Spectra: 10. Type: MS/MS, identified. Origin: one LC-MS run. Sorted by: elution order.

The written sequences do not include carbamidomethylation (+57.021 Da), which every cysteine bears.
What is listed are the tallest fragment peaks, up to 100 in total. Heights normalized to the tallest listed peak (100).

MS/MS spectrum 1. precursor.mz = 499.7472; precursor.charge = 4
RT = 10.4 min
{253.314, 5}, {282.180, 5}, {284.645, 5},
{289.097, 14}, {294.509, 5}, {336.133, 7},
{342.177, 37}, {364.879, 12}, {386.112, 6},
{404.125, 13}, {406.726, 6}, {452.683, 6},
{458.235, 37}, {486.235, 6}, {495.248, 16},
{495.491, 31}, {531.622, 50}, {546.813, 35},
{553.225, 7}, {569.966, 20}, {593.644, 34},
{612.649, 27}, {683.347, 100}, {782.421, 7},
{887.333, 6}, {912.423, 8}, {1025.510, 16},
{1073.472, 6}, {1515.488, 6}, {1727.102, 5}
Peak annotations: 282.180 is internal-PAL; 284.645 is y5-H2O++; 289.097 is b3; 336.133 is b6-NH3++; 342.177 is y6++; 364.879 is y10+++; 386.112 is b4-H2O; 404.125 is b4; 452.683 is b8++; 458.235 is y4; 495.248 is precursor-H2O++++; 495.491 is precursor-NH3++++; 531.622 is y14+++; 546.813 is y10++; 569.966 is y15+++; 593.644 is y16+++; 612.649 is y17+++; 683.347 is y6; 887.333 is b8-NH3
Best match: CGADQRESPALKPQPEGR
Reliability: 90%
Alternative assignments: none found

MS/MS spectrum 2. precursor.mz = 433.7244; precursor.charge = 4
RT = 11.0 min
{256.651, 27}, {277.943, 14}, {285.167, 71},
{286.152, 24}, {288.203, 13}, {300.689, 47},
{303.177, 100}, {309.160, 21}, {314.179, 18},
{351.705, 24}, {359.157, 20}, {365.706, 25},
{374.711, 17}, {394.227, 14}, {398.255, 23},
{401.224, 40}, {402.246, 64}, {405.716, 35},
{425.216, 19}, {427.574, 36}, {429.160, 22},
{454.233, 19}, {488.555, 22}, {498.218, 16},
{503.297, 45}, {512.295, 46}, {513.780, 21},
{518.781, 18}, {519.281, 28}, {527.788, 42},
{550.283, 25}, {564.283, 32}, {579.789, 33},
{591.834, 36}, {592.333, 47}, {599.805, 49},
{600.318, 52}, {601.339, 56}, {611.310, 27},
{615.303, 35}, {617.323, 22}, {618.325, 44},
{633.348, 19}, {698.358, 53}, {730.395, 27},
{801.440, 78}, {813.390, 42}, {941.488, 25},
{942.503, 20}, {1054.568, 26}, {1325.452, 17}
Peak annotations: 285.167 is y2-H2O; 286.152 is y2-NH3; 303.177 is y2; 309.160 is b6++; 365.706 is b7++; 401.224 is b8++; 402.246 is y3; 503.297 is y4; 600.318 is y5-H2O; 615.303 is b12++; 617.323 is b6; 618.325 is y5; 801.440 is b8
Best match: VTHAHALAPSEDTVQR
Reliability: 90%
Alternative assignments: none found

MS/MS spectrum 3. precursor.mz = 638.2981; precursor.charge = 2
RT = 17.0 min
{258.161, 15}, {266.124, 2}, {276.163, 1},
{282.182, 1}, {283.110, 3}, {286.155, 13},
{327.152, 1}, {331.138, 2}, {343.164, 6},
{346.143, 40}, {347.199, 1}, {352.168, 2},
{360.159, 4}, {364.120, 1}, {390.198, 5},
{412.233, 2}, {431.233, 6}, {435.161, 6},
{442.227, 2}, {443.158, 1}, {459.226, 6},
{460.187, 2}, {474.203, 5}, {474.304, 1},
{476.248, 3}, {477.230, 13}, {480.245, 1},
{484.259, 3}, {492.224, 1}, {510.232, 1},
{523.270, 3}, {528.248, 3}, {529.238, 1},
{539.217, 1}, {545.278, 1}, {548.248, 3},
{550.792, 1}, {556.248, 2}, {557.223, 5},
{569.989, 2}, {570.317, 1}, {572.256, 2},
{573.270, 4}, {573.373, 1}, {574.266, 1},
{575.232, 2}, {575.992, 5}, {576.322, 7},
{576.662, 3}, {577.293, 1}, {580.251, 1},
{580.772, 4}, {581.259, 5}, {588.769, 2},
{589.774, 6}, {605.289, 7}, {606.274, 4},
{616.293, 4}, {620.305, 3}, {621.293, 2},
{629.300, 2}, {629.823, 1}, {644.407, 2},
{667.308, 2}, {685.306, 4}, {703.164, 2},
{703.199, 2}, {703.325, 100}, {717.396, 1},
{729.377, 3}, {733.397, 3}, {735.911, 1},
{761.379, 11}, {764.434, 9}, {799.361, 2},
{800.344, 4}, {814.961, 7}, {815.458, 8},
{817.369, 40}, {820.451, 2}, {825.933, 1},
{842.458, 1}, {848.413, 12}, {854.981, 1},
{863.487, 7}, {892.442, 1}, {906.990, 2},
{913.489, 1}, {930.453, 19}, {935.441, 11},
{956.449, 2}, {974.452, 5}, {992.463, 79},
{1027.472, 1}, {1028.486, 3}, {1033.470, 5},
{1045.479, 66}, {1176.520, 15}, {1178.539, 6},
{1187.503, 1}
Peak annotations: 343.164 is y7-H2O++; 346.143 is b3; 352.168 is y7++; 360.159 is internal-MDL; 390.198 is y4; 431.233 is a4; 459.226 is b4; 474.203 is internal-MDLN; 477.230 is y5; 545.278 is a5; 556.248 is b5-NH3; 557.223 is internal-PESGGE; 573.270 is b5; 580.251 is y11-NH3++; 588.769 is y11++; 606.274 is y6; 703.325 is y7; 799.361 is b7; 800.344 is y8-NH3; 817.369 is y8; 930.453 is y9; 1027.472 is y10-H2O; 1045.479 is y10; 1176.520 is y11
Best match: VMDLNPESGGEK
Reliability: 99%
Alternative assignments: none found

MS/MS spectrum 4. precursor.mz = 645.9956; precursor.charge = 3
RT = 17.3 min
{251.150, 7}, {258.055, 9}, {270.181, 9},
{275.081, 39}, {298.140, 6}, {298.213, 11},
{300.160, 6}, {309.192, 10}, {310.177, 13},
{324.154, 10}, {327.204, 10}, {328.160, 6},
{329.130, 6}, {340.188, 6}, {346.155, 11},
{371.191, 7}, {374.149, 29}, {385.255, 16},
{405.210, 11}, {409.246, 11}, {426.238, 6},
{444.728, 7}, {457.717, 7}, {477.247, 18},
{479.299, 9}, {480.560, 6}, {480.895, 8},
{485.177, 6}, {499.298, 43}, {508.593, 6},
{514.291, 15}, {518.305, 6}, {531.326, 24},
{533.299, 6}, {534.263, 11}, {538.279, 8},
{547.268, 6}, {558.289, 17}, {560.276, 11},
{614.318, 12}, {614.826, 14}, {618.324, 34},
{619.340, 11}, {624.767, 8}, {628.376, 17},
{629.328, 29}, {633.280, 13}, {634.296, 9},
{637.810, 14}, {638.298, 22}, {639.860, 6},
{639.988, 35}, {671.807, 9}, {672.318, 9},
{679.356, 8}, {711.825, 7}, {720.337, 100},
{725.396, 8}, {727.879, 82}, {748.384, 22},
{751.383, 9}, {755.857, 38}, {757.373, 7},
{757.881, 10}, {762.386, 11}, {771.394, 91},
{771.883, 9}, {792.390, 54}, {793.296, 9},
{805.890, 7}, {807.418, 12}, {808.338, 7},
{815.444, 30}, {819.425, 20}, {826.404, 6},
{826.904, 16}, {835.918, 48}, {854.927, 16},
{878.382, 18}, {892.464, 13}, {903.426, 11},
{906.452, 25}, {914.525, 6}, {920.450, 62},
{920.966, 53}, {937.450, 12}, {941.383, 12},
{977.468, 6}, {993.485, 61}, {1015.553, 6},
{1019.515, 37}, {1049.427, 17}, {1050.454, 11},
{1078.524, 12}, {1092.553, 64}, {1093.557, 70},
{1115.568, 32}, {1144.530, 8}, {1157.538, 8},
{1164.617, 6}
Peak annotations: 309.192 is b3-H2O; 310.177 is b3-NH3; 327.204 is b3; 409.246 is b4-NH3; 479.299 is b5-H2O; 499.298 is y5; 614.318 is y6; 634.296 is y12-H2O++; 639.988 is precursor-H2O+++; 671.807 is y13++; 711.825 is y14-NH3++; 720.337 is y14++; 751.383 is y7; 755.857 is y15++; 819.425 is b9-NH3; 854.927 is y17++; 937.450 is y9; 1157.538 is y11
Best match: QVVVAPGQGYGEHDPAGVR
Reliability: 99%
Alternative assignments: none found

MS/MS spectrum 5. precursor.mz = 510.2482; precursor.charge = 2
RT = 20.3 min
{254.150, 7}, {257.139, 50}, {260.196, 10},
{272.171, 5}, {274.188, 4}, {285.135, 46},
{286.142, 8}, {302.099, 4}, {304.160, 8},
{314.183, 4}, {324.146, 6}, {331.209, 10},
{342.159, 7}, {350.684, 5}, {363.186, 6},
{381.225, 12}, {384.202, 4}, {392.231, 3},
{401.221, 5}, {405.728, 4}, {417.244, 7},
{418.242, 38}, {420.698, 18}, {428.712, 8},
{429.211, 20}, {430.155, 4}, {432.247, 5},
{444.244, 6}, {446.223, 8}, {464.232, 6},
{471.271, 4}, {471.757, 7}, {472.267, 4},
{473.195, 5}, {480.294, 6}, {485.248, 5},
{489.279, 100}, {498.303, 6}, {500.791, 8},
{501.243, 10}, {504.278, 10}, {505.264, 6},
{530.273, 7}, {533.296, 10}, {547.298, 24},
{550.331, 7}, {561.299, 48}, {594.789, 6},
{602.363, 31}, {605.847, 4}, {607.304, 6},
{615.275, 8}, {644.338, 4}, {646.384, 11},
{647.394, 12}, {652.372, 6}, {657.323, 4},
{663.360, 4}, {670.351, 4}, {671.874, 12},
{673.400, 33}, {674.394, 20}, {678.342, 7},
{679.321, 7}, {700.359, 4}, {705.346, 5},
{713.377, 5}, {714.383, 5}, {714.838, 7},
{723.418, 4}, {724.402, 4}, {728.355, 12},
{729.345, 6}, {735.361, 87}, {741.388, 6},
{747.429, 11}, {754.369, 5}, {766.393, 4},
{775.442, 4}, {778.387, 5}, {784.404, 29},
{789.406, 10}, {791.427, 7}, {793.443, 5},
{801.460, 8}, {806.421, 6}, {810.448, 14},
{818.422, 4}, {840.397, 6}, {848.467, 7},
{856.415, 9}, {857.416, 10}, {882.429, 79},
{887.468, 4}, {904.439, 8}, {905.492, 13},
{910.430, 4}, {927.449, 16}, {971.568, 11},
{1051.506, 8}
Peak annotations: 257.139 is a2; 285.135 is b2; 324.146 is b3-H2O; 342.159 is b3; 473.195 is b4; 501.243 is precursor-H2O++; 530.273 is y4-NH3; 547.298 is y4; 678.342 is y5; 735.361 is y6; 882.429 is y7
Best match: HFGMPFRQ
Reliability: 98%
Alternative assignments: none found
Likely interfering peptide: DADQKGLQAIASGVR, 3+, precursor 510.27. Ions: 274.188 is y2; 302.099 is b3; 331.209 is y3; 418.242 is y4; 430.155 is b4; 489.279 is y5; 602.363 is y6; 615.275 is b6; 673.400 is y7; 728.355 is b7; 801.460 is y8; 856.415 is b8; 927.449 is b9; 971.568 is y10

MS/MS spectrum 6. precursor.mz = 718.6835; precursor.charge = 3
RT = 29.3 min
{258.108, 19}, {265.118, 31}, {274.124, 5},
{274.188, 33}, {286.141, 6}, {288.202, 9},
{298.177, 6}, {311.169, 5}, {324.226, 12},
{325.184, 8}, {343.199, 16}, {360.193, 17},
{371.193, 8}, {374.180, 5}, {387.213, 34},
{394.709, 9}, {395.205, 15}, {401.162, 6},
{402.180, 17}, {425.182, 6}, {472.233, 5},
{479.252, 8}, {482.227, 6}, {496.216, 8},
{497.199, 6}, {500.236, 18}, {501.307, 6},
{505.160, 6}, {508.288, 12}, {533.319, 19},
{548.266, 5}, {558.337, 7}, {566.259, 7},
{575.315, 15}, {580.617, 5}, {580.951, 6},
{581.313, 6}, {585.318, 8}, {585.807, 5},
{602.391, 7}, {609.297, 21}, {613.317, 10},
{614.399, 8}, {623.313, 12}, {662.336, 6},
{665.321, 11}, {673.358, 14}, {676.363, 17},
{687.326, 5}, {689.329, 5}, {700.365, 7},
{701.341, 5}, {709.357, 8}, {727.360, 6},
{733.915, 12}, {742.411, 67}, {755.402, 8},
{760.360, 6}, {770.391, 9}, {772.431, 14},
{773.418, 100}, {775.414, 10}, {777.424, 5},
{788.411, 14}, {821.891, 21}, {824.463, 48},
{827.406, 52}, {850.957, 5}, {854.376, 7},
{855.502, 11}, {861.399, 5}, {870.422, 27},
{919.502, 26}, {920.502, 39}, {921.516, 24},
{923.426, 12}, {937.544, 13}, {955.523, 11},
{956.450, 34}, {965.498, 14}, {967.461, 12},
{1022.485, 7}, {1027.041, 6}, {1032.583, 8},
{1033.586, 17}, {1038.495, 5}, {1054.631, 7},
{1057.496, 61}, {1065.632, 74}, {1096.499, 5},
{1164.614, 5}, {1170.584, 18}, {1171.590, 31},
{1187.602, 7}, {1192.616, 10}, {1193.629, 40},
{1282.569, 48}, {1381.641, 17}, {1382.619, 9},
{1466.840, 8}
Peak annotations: 274.188 is y2; 286.141 is internal-GEV; 298.177 is internal-VPT; 387.213 is y7++; 500.236 is internal-PTSVD; 505.160 is b4; 575.315 is y5; 676.363 is y6; 755.402 is y7-H2O; 773.418 is y7; 854.376 is b7; 967.461 is b8; 1096.499 is b9; 1170.584 is y11-NH3; 1187.602 is y11; 1282.569 is b11; 1381.641 is b12
Best match: DEMELVHIEGEVPTSVDVR
Reliability: 99%
Alternative assignments: none found
Likely interfering peptide: LQCIFVDNGVLR, 2+, precursor 717.38. Ions: 288.202 is y2; 402.180 is b3; 558.337 is y5; 662.336 is b5; 772.431 is y7; 919.502 is y8; 1032.583 is y9; 1192.616 is y10

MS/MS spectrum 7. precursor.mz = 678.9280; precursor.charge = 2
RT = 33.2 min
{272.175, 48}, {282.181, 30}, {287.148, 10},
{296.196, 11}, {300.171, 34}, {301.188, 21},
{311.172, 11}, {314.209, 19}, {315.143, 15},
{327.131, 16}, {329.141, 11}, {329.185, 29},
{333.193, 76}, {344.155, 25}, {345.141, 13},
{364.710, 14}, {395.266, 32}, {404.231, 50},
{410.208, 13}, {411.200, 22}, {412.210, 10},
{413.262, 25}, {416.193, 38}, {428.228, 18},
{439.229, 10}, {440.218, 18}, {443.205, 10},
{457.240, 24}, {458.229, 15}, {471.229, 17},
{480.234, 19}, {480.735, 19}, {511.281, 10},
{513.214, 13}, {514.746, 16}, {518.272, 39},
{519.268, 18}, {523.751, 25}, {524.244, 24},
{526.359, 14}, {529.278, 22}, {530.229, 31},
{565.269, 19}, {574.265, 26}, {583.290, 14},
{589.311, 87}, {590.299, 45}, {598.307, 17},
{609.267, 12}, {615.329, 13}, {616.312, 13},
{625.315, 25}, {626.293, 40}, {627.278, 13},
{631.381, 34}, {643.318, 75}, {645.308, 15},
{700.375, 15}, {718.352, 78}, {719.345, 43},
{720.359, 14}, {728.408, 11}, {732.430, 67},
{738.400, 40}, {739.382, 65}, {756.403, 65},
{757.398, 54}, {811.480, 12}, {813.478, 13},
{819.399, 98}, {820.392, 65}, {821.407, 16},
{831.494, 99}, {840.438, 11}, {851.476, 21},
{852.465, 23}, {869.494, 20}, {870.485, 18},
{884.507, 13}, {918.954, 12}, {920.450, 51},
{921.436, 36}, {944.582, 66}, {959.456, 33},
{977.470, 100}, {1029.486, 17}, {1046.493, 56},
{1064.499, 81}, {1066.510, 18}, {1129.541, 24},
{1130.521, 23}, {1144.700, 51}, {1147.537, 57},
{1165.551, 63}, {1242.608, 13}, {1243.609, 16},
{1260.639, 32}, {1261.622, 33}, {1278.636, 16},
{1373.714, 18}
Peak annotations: 282.181 is b3-H2O; 395.266 is b4-H2O; 526.359 is b5; 631.381 is y6; 732.430 is y7; 813.478 is y8-H2O; 831.494 is y8; 944.582 is y9; 1144.700 is y11
Best match: VLSLLVTGNLTVK
Reliability: 90%
Alternative assignments: none found
Likely interfering peptide: INTQWLLTSGTTEANAWK, 3+, precursor 678.68. Ions: 329.185 is b3; 333.193 is y2; 404.231 is y3; 457.240 is b4; 518.272 is y4; 589.311 is y5; 643.318 is b5; 718.352 is y6; 756.403 is b6; 819.399 is y7; 869.494 is b7; 920.450 is y8; 977.470 is y9; 1064.499 is y10; 1165.551 is y11; 1278.636 is y12

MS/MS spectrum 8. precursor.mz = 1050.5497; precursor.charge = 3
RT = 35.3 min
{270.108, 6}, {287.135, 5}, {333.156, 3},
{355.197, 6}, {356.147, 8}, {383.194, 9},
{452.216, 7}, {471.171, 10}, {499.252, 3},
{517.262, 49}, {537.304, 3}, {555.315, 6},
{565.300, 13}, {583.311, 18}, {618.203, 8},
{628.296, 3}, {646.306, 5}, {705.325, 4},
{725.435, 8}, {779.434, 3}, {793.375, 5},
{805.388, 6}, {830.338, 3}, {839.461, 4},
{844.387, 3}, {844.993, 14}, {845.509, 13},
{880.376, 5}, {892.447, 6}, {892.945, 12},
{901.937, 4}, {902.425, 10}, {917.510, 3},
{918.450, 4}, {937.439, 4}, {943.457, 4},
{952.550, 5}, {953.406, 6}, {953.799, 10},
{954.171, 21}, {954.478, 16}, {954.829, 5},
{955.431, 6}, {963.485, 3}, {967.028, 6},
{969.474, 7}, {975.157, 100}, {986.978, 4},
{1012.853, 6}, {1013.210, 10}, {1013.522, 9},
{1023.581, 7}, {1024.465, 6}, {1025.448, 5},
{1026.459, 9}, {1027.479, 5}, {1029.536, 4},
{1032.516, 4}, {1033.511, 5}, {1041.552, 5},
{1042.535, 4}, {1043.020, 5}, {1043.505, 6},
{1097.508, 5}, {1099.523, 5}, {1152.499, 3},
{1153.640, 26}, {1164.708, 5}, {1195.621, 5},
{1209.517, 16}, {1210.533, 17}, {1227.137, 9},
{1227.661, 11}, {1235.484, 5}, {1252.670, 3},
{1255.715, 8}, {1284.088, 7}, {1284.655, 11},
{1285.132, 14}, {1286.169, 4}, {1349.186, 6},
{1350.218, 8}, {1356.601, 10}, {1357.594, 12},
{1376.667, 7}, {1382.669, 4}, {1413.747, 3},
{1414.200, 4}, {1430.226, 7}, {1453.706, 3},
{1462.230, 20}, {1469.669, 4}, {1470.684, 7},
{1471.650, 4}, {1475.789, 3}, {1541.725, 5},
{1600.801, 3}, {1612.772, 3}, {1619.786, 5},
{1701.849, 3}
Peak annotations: 725.435 is y7; 839.461 is y8; 844.387 is b7; 844.993 is y16++; 952.550 is y9; 967.028 is y18++; 975.157 is y26+++; 1012.853 is y27+++; 1023.581 is y19++; 1099.523 is b19++; 1153.640 is y21++; 1164.708 is y11; 1227.137 is y22++; 1284.655 is y23++; 1349.186 is y24++; 1430.226 is y26-CH4SO++; 1453.706 is y26-NH3++; 1462.230 is y26++
Best match: ILPEEDM[+15.9949]PYLEDGRPVDIVLNPLGVPSR
Reliability: 90%
Alternative assignments: none found
Likely interfering peptide: SLPDGIPVAGMAGDQQAALFGQACFEPGESK, 3+, precursor 1050.16. Ions: 517.262 is y5; 583.311 is b6; 646.306 is y6; 779.434 is b8; 793.375 is y7; 953.406 is y8; 1152.499 is y10; 1209.517 is y11; 1469.669 is y13

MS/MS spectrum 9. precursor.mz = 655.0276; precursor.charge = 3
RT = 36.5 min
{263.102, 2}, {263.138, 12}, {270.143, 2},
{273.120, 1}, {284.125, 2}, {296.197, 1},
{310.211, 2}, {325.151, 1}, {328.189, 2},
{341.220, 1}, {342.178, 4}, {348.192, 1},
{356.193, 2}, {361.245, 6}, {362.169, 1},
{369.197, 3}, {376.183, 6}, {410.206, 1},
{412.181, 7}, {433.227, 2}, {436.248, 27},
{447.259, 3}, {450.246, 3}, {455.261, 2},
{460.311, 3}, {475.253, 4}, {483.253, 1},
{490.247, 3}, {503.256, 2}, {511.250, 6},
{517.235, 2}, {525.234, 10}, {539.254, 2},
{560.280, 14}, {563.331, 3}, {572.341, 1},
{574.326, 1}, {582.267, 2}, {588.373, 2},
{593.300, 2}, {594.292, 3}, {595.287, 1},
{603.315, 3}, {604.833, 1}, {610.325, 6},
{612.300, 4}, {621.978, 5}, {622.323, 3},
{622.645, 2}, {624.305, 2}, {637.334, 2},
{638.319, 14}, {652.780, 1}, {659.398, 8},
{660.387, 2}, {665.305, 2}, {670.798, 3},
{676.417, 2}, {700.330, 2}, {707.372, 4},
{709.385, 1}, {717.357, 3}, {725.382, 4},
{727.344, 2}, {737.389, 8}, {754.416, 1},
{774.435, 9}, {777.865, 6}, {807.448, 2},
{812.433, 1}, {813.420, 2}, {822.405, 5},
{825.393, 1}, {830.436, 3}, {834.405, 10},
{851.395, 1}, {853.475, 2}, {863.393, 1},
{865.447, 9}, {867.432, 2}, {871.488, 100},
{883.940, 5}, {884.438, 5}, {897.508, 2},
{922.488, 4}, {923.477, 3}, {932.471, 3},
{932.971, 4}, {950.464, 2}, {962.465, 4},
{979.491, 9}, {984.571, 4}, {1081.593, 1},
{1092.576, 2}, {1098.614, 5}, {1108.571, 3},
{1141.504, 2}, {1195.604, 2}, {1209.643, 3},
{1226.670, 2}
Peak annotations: 263.102 is internal-FD; 263.138 is b2; 284.125 is internal-PDA; 328.189 is internal-DIV; 341.220 is internal-IVQ; 342.178 is internal-VQN; 356.193 is internal-QNL; 361.245 is y3; 362.169 is internal-VFD; 410.206 is b3; 412.181 is internal-PDAQ; 436.248 is y8++; 455.261 is internal-IVQN; 460.311 is y4; 475.253 is internal-VFDI; 511.250 is internal-PDAQV; 525.234 is b4; 588.373 is y5; 604.833 is y11-H2O++; 610.325 is a5; 612.300 is internal-PDAQVT; 638.319 is b5; 737.389 is b6; 774.435 is y7; 853.475 is y8-H2O; 865.447 is b7; 871.488 is y8; 962.465 is b8-NH3; 979.491 is b8; 984.571 is y9; 1081.593 is y10-NH3; 1092.576 is b9; 1098.614 is y10; 1209.643 is y11-NH3; 1226.670 is y11
Best match: YVFDIVQNLPDAQVTLK
Reliability: 90%
Alternative assignments: none found
Likely interfering peptide: NAHSATTWSGQYVGGAEAR, 3+, precursor 654.97. Ions: 503.256 is y5; 560.280 is y6; 822.405 is y8; 950.464 is y9; 1141.504 is b11

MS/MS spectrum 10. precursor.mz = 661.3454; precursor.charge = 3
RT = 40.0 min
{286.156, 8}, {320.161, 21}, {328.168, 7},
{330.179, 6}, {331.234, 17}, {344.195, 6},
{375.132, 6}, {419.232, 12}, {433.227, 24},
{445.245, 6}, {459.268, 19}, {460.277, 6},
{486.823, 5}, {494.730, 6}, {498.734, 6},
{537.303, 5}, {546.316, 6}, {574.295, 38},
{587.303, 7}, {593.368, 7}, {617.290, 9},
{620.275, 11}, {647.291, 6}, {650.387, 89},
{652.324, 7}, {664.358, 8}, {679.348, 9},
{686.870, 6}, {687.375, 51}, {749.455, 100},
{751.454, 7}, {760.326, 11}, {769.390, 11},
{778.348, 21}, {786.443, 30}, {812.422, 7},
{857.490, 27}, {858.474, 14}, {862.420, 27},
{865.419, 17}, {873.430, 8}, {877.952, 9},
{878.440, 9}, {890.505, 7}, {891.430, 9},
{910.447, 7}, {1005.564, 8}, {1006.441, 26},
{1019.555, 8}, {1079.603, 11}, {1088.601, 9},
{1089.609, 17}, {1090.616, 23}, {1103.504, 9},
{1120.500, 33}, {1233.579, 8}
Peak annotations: 320.161 is internal-VGY; 328.168 is b3; 331.234 is y3; 419.232 is internal-VGYV; 537.303 is y10-H2O++; 546.316 is y10++; 593.368 is y5; 620.275 is b5; 650.387 is y6; 749.455 is y7; 760.326 is b7-H2O; 778.348 is b7; 873.430 is b8-H2O; 891.430 is b8; 1006.441 is b9; 1120.500 is b10; 1233.579 is b11
Best match: MPVYEGTLDNIVGYVIAK
Reliability: 99%
Alternative assignments: none found
Likely interfering peptide: MLVTAYADMQAVIDAVNR, 3+, precursor 661.00. Ions: 445.245 is b4; 459.268 is y4; 574.295 is y5; 679.348 is b6; 687.375 is y6; 786.443 is y7; 857.490 is y8

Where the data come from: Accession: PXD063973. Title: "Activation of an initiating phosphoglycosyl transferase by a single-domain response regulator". The analysed material came from Myxococcus xanthus DK 1622. Sample details: strain: DK1622 background; material: cells. Proteolytic enzyme: trypsin. The spectra come from Orbitrap Exploris 480, and fragmentation was by HCD.